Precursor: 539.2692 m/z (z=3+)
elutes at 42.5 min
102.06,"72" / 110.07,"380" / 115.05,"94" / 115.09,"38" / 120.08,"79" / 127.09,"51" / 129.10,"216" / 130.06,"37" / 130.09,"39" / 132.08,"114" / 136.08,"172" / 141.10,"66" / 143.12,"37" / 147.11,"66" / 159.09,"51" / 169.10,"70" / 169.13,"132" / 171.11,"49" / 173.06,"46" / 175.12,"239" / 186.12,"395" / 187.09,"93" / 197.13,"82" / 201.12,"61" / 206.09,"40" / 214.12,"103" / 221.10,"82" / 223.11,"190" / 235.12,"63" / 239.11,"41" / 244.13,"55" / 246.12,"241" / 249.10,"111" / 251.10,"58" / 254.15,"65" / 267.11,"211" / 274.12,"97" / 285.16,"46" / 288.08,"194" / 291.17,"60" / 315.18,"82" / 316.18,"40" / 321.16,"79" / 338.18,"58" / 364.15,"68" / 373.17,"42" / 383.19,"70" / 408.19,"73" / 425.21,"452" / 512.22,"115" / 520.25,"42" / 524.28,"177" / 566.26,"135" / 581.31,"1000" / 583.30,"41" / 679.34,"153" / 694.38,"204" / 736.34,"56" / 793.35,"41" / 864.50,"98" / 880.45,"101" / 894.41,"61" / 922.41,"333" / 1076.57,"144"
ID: SWEHPVGEIGVSYR
Reliability: confident, 99%
PTMs: none; Formula: C73H106N20O22; Matched intensity: 64%; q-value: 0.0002; From protein: Ferredoxin like protein (TPE_1240, S5ZU79); Neutral mass: 1614.786 Da; Stretches of unproven order: S1-W2, E3-H4, P5-V6, G7-E8
Peaks accounted for: 102.06: immonium E, 110.07: immonium H, 136.08: immonium Y, 143.12: int(IG-CO), 159.09: immonium W, 169.13: int(PV-CO), 171.11: int(IG), 175.12: y1, 197.13: int(PV), 223.11: int(SY-CO), 235.12: int(HP), 239.11: int(EH-CO), 244.13: int(GVS), 246.12: a2, 249.10: int(EH-H2O), 251.10: int(SY), 254.15: int(PVG), 267.11: int(EH), 274.12: b2, 321.16: y2-NH3, 338.18: y2, 383.19: int(PVGE), 408.19: y3-NH3, 425.21: y3, 524.28: y4, 581.31: y5, 694.38: y6, 736.34: b6, 880.45: y8, 894.41: a8, 922.41: b8, 1076.57: y10

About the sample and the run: Recorded for this sample: organism: Treponema pedis; material: cell pellet. Enzymatic digestion was performed using trypsin. Recorded on Q Exactive.